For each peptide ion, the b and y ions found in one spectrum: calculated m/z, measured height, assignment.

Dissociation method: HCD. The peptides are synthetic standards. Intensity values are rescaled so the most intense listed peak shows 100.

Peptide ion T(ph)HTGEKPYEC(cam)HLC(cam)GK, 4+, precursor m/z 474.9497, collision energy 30
{147.113, 10}[y1] {204.134, 12}[y2] {307.658, 4}[y5^2]
{364.165, 33}[y3] {387.673, 15}[y6^2] {388.504, 61}[y9^3]
{431.202, 5}[y10^3] {452.194, 7}[y7^2] {477.249, 24}[y4]
{493.224, 5}[y12^3] {526.906, 21}[y13^3] {533.726, 33}[y8^2]
{572.592, 3}[y14^3] {582.252, 100}[y9^2] {614.308, 9}[y5]
{646.300, 4}[y10^2] {739.332, 4}[y12^2] {774.339, 10}[y6]
{903.381, 12}[y7] {1066.444, 7}[y8]

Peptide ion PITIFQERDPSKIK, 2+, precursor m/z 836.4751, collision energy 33
{147.113, 19}[y1] {211.144, 46}[b2] {260.197, 30}[y2]
{312.192, 65}[b3] {388.292, 9}[y3] {425.276, 11}[b4]
{475.324, 5}[y4] {550.790, 4}[b9^2] {572.377, 74}[y5]
{624.341, 2}[y10^2] {642.833, 3}[b11^2] {700.403, 4}[b6]
{706.880, 21}[b12^2] {731.407, 14}[y12^2] {763.422, 19}[b13^2]
{787.949, 2}[y13^2] {843.505, 6}[y7] {972.547, 10}[y8]
{985.547, 7}[b8] {1100.573, 100}[b9] {1247.674, 29}[y10]
{1284.658, 5}[b11] {1360.758, 9}[y11] {1412.753, 15}[b12]
{1461.806, 18}[y12]

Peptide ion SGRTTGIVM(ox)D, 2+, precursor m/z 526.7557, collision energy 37
{134.045, 3}[y1] {281.080, 64}[y2] {301.162, 5}[b3]
{337.185, 3}[b7^2] {380.149, 10}[y3] {386.719, 2}[b8^2]
{402.210, 2}[b4] {503.257, 2}[b5] {560.279, 30}[b6]
{673.363, 100}[b7] {772.431, 64}[b8]

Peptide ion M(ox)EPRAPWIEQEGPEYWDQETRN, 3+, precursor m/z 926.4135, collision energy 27
{133.061, 20}[y1] {277.085, 37}[b2] {289.162, 8}[y2]
{301.142, 10}[b5^2] {390.210, 12}[y3] {442.708, 15}[b7^2]
{499.250, 23}[b8^2] {519.252, 18}[y4] {530.239, 20}[b4]
{556.244, 12}[y8^2] {563.771, 34}[b9^2] {601.276, 52}[b5]
{627.800, 40}[b10^2] {647.311, 25}[y5] {669.291, 37}[y10^2]
{692.322, 31}[b11^2] {697.802, 33}[y11^2] {698.329, 32}[b6]
{720.832, 26}[b12^2] {762.338, 42}[y6] {884.408, 69}[b7]
{915.412, 20}[b15^2] {947.416, 19}[y15^2] {948.417, 67}[y7]
{997.492, 100}[b8] {1111.480, 42}[y8] {1126.535, 60}[b9]
{1251.078, 20}[y20^2] {1254.594, 29}[b10] {1337.576, 32}[y10]
{1383.636, 44}[b11] {1394.597, 43}[y11] {1440.658, 36}[b12]

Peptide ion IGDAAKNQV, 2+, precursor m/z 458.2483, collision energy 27
{118.086, 19}[y1] {171.113, 48}[b2] {286.140, 51}[b3]
{399.709, 18}[b8^2] {428.214, 14}[b5] {488.283, 26}[y4]
{559.320, 43}[y5] {630.357, 37}[y6] {670.352, 13}[b7]
{745.384, 44}[y7] {798.410, 29}[b8] {802.405, 100}[y8]

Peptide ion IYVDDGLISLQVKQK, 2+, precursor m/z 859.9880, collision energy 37
{147.113, 12}[y1] {275.171, 26}[y2] {277.155, 100}[b2]
{376.223, 2}[b3] {403.266, 45}[y3] {491.250, 2}[b4]
{502.335, 29}[y4] {630.393, 18}[y5] {663.298, 9}[b6]
{672.380, 2}[y12^2] {743.477, 21}[y6] {776.383, 6}[b7]
{830.509, 60}[y7] {943.594, 43}[y8] {1056.678, 8}[y9]
{1113.699, 20}[y10] {1228.726, 14}[y11] {1343.753, 27}[y12]
{1442.821, 16}[y13]